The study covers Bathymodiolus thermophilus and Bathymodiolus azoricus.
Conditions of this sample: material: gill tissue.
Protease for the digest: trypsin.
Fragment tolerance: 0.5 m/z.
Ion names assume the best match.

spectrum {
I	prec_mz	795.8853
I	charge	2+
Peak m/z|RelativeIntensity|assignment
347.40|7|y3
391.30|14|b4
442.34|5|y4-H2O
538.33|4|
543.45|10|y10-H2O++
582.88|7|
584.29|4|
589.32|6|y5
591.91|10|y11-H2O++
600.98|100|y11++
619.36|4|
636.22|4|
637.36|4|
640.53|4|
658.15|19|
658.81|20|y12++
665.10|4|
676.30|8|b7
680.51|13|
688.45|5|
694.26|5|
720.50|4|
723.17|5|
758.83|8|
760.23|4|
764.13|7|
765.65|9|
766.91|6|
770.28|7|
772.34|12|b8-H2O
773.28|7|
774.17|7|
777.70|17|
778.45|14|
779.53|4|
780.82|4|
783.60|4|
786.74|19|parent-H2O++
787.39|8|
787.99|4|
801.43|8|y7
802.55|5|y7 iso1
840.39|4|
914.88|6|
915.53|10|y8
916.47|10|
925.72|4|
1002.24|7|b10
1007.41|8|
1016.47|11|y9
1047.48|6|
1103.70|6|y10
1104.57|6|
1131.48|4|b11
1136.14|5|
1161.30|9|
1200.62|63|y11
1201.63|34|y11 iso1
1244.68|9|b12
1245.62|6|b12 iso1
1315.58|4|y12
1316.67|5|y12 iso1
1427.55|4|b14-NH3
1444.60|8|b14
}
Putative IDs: {"GFADPSTNPDEITVK": "99%"}
Mods: none | Formula: C69H107N17O26 | Precursor mass error: -0.8 ppm | Explained intensity: 61% | Bond coverage: 10 of 14 | Order not fixed by the main ion series: G1-A3, P9-D10, T13-V14